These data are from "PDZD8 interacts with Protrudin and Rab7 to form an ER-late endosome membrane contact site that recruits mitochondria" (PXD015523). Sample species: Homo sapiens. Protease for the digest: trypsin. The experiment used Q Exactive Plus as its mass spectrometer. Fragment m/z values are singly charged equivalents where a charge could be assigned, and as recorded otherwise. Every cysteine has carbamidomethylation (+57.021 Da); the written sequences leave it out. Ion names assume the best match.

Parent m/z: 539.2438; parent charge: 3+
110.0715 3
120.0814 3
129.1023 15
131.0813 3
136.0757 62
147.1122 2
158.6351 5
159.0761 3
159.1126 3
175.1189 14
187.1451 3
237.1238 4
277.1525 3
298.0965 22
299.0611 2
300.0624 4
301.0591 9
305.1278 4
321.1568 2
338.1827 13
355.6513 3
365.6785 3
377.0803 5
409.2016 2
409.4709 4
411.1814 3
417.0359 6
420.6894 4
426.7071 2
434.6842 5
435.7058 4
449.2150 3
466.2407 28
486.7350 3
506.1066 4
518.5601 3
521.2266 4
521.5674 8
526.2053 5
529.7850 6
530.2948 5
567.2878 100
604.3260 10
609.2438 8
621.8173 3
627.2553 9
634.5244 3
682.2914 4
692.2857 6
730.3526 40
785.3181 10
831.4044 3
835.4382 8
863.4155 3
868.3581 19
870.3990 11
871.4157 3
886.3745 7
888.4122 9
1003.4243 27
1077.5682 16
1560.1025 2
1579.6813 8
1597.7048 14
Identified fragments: y(1) +R = 175.1189, y(2) +Y = 338.1827, y(3) +Q = 466.2407, y(4) +T = 567.2878, y(5) +Y = 730.3526, y(5)^2 = 365.6785, y(6) +T = 831.4044, y(7) +G = 888.4122, b(2) +CH = 298.0965, b(3) +L = 411.1814, b(4) +D = 526.2053, b(5) +T = 627.2553, b(7) +TG = 785.3181, b(8) +T = 886.3745, y(2)-NH3 = 321.1568, y(3)-NH3 = 449.2150, y(7)-H2O^2 = 435.7058, b(5)-H2O = 609.2438, b(5)-H2O^2 = 305.1278, b(6)-H2O^2 = 355.6513, b(8)-H2O = 868.3581, b(8)-H2O^2 = 434.6842, int. TG-CO = 131.0813, int. TG = 159.0761, Imm-H = 110.0715, Imm-Y = 136.0757
Interpretation: CHLDTTGTYTQYR
How sure: near certain
Precursor error: -0.1 ppm
Cleavages seen: 11 of 12
Source protein: Integrin beta-4 (ITGB4, P16144)
Location: 288-300
Taxon: Homo sapiens
Measured neutral mass: 1614.710 Da